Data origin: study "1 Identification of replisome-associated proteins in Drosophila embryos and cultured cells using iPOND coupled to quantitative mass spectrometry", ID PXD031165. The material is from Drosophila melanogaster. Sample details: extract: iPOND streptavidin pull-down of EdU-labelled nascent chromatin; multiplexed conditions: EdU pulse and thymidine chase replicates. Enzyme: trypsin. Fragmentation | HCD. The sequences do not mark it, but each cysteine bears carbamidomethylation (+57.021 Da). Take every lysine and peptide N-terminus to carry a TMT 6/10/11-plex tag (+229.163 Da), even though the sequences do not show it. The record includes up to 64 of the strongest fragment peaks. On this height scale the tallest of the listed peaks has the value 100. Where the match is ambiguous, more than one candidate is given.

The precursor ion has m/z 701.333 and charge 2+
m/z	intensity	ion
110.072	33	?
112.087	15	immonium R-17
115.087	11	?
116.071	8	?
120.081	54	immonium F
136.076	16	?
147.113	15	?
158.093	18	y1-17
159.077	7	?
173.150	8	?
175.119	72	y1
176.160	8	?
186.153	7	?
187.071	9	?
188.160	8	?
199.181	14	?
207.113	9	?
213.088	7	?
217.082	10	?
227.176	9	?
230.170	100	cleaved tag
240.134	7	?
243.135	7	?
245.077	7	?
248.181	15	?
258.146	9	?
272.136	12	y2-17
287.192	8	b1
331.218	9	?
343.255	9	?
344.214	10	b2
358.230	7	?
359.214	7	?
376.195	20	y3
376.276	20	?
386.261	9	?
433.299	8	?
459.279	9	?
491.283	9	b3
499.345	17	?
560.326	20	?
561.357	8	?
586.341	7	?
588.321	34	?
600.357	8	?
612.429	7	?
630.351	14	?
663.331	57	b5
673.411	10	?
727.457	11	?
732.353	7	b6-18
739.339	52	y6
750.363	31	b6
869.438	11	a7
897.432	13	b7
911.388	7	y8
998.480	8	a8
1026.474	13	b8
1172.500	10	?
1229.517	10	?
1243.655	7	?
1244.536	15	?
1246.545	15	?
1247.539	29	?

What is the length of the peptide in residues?
11 residues in total.

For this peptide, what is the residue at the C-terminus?
Arginine, i.e. R.

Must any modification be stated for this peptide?
No reportable modification.

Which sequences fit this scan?
1. GGFGDSFESNR (secure, 99%)

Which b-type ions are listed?
b1, b2, b3, b5, b6, b7 and b8.

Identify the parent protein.
Dosage compensation regulator mle (mle, P24785), residues 1265 to 1275.

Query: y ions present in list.
y1, y3, y6 and y8.

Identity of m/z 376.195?
The identity of the m/z 376.195 peak is y3: the last 3 residues (SNR), charge 1+.